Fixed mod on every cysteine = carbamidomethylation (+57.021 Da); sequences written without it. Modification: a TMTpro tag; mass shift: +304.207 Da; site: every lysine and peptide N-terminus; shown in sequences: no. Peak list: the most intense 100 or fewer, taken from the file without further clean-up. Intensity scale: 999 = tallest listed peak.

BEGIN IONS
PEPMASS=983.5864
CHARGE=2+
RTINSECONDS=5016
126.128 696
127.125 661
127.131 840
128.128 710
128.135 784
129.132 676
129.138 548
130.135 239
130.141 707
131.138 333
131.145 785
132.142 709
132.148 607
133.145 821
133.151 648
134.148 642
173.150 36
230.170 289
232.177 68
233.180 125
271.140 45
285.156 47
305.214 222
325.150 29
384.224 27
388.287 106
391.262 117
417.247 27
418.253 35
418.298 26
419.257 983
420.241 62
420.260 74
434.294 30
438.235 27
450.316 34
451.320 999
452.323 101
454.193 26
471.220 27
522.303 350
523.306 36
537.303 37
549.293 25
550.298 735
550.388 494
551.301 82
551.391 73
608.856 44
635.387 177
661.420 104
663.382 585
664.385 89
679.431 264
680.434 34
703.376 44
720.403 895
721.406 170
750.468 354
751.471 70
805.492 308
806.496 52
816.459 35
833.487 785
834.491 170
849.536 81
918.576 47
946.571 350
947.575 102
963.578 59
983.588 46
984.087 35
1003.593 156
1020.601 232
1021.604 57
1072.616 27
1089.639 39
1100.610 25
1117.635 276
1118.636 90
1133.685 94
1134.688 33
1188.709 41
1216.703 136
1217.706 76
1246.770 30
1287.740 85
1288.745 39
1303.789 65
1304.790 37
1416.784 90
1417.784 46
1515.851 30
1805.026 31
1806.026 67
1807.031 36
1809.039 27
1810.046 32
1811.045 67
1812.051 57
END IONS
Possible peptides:
1. NMLGLLGNVAEVK (99%)
Molecular formula: C75[13C]14H154N18[15N]4O24S
Backbone bonds with an ion: 12 of 12
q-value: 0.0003
Protein: Zyg-11 related, cell cycle regulator (Zer1, A0ABK0LLN4)
Position in protein: 697-709
Neutral mass: 1965.158 Da
Stretches of unproven order: none
Assigned peaks:
  451.32 y1+
  550.39 y2+
  679.43 y3+
  750.47 y4+
  849.54 y5+
  963.58 y6+
  1020.60 y7+
  1133.69 y8+
  1246.77 y9+
  1303.79 y10+
  419.26 b1+
  550.30 b2+
  663.38 b3+
  720.40 b4+
  833.49 b5+
  946.57 b6+
  1003.59 b7+
  1117.64 b8+
  1216.70 b9+
  1287.74 b10+
  1416.78 b11+
  1515.85 b12+
  434.29 y1-NH3+
  661.42 y3-H2O+
  703.38 b4-NH3+
  816.46 b5-NH3+
  1100.61 b8-NH3+
  391.26 a1+
  522.30 a2+
  635.39 a3+
  805.49 a5+
  918.58 a6+
  1089.64 a8+
  1188.71 a9+
  983.59 prec++
  271.14 int. GNV
  285.16 int. LGN
  384.22 int. LGNV
  305.21 intact tag
  126.13 tag reporter
  127.13 tag reporter
  127.13 tag reporter
  128.13 tag reporter
  128.14 tag reporter
  129.13 tag reporter
  129.14 tag reporter
  130.14 tag reporter
  130.14 tag reporter
  131.14 tag reporter
  131.15 tag reporter
  132.14 tag reporter
  132.15 tag reporter
  133.15 tag reporter
  133.15 tag reporter
  134.15 tag reporter
  420.26 b1+ isotope
  452.32 y1+ isotope
  523.31 a2+ isotope
  551.30 b2+ isotope
  551.39 y2+ isotope
  664.39 b3+ isotope
  680.43 y3+ isotope
  721.41 b4+ isotope
  751.47 y4+ isotope
  806.50 a5+ isotope
  834.49 b5+ isotope
  947.58 b6+ isotope
  984.09 prec++ isotope
  1021.60 y7+ isotope
  1118.64 b8+ isotope
  1134.69 y8+ isotope
  1217.71 b9+ isotope
  1288.75 b10+ isotope
  1304.79 y10+ isotope
  1417.78 b11+ isotope

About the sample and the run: Species: Rattus norvegicus. Experimental condition: material: whole brain. Digest: trypsin. Instrument and fragmentation method: Orbitrap Fusion, HCD.